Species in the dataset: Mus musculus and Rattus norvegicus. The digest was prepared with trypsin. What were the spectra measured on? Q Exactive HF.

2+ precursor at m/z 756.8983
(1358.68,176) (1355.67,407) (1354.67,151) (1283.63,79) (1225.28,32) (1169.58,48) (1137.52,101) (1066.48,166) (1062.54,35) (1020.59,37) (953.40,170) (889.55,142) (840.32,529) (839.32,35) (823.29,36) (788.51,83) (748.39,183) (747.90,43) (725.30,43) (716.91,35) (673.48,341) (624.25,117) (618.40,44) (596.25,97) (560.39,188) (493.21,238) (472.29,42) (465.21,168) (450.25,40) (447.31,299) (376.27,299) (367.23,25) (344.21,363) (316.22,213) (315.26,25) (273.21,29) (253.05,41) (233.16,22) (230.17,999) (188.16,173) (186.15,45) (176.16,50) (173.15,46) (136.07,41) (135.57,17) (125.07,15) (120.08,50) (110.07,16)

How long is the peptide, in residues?
9 residues.

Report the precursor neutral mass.
Computed: 1511.782 Da. Method: (m/z − 1.00728) × 2.

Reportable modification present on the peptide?
Yes. The peptide carries the following: a TMT 6/10/11-plex tag on the N-terminus, methylthio (MMTS) blocking on C2 and a TMT 6/10/11-plex tag on K9.

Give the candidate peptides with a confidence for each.
#1 [+229.1629]-NC[+45.9877]MTDLLAK[+229.1629] (confidence 99%)

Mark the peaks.
whole tag 230.17
a1 316.22
b1 344.21
y1 376.27
y2 447.31
a2 465.21
b2 493.21
y3 560.39
a3 596.25
b3 624.25
y4 673.48
b4 725.30
p-H2O^2+ 747.90
p-NH3^2+ 748.39
y5 788.51
b5-NH3 823.29
b5 840.32
y6 889.55
b6 953.40
y7 1020.59
b7 1066.48
b8 1137.52
y8 1169.58